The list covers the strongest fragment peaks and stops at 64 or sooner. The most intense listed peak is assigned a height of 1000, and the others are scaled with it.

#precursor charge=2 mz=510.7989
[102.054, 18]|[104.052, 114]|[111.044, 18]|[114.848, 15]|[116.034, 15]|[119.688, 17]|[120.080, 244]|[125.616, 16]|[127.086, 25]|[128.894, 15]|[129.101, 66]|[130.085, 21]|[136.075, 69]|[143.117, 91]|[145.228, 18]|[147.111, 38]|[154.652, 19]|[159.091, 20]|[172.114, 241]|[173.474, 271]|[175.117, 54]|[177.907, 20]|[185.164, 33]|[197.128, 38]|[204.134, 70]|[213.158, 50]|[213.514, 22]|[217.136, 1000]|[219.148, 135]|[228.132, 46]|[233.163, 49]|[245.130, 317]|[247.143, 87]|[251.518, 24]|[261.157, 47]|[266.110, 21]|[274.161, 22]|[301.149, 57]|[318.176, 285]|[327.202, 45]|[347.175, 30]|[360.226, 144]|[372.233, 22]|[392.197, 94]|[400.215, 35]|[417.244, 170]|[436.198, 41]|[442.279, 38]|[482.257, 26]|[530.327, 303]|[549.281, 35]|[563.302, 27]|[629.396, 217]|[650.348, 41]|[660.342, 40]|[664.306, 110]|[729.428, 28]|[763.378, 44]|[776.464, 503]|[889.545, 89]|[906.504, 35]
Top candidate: MLFVLVNGK (secure)
PTMs: none | Mass error: -0.5 ppm | Share of listed intensity explained: 72% | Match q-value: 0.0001 | Observed mass: 1019.583 Da | Order not fixed by the main ion series: none
Marked peaks: M immonium at 104.052 | F immonium at 120.080 | y_1-18 at 129.101 | y_1-17 at 130.085 | y_1 at 147.111 | int VL-28 at 185.164 | y_2 at 204.134 | int VL at 213.158 | a_2 at 217.136 | int FV-28 at 219.148 | int LF-28 at 233.163 | b_2 at 245.130 | int FV at 247.143 | int LF at 261.157 | y_3-17 at 301.149 | y_3 at 318.176 | int LVN at 327.202 | int LFV at 360.226 | b_3 at 392.197 | y_4-17 at 400.215 | y_4 at 417.244 | y_5 at 530.327 | y_6 at 629.396 | y_7 at 776.464 | y_8 at 889.545
Probable second peptide in the scan: VPVADVSVVDLTC[Carbamidomethyl]R [z=3] - y_1 at 175.117 | b_2 at 197.128 | y_3 at 436.198 | b_5 at 482.257 | y_4 at 549.281 | y_5 at 664.306 | y_6 at 763.378

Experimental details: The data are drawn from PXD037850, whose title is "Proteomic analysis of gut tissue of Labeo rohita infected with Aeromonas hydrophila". Origin (species): Labeo rohita. Sample conditions: material: intestine tissue; treatment: vehicle (PBS injection); time: 48 hours post infection. Enzymatic digestion was performed using trypsin. Acquisition details: instrument Orbitrap Fusion, fragmentation HCD.